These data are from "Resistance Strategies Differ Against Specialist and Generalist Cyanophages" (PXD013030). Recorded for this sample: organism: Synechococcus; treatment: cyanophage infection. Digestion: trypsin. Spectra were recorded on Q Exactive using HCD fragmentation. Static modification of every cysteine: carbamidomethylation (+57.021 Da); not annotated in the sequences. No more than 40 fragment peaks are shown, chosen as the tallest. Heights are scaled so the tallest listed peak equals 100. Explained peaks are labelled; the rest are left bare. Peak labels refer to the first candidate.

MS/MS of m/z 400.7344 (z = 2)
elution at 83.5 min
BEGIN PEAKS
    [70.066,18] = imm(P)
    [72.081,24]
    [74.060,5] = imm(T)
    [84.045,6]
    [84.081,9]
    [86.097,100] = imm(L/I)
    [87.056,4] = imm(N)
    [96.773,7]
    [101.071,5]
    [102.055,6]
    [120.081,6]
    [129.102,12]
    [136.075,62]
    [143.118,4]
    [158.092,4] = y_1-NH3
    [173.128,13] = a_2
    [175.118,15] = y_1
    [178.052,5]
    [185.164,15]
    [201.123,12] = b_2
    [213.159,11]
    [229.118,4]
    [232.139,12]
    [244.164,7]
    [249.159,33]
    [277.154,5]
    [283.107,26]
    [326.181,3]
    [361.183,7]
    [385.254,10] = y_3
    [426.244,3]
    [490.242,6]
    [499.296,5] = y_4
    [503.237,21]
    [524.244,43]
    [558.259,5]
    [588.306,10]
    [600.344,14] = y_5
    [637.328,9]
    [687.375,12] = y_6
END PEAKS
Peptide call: LSTNPLR
Estimated confidence: firm, 99%
Alternative assignments: none found
PTMs: none
Molecular formula: C34H61N11O11
Theoretical neutral mass: 799.4552 Da
Intensity explained: 37%
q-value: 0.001